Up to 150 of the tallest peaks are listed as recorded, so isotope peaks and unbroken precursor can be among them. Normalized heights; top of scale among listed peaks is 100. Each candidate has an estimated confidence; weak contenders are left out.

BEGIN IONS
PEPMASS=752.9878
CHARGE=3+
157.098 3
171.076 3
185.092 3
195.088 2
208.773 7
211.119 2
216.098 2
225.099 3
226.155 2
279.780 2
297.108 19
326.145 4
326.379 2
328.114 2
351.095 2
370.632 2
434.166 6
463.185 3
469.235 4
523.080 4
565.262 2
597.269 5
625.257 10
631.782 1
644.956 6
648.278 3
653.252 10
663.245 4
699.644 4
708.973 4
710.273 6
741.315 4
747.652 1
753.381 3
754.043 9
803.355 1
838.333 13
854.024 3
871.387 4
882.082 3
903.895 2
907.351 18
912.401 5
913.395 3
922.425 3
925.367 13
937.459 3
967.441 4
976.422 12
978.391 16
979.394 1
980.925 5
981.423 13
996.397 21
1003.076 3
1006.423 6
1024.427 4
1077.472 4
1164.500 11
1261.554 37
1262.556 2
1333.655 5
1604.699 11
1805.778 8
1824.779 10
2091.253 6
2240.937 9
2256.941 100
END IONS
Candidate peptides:
  (pyro)-QSESTHGQSAPSTGGRQGSHYD | near certain, 99%
Modified residues: cyclisation to pyroglutamate on the N-terminus
Mass error: -0.5 ppm
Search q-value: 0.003
Fragment assignments: 157.098 [int. PS-CO], 171.076 [a2], 185.092 [int. PS], 195.088 [int. HG], 216.098 [int. QS], 225.099 [int. SH], 297.108 [y2], 326.145 [int. STH], 328.114 [b3], 434.166 [y3], 463.185 [b9(2+)], 625.257 [a6], 653.252 [b6], 710.273 [b7], 838.333 [b8], 871.387 [y17(2+)], 907.351 [b9-H2O], 912.401 [b19(2+)], 925.367 [b9], 976.422 [y9], 978.391 [b10-H2O], 979.394 [b10-H2O M+1], 980.925 [b20(2+)], 996.397 [b10], 1077.472 [y10], 1164.500 [y11], 1261.554 [y12], 1262.556 [y12 M+1], 1604.699 [y16], 1805.778 [b19-H2O], 2256.941 [precursor]

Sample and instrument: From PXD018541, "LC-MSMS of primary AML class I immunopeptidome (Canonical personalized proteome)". Sample organism: Homo sapiens. A protease was not used on the sample before the peptides were measured. Spectrometer: Q Exactive HF.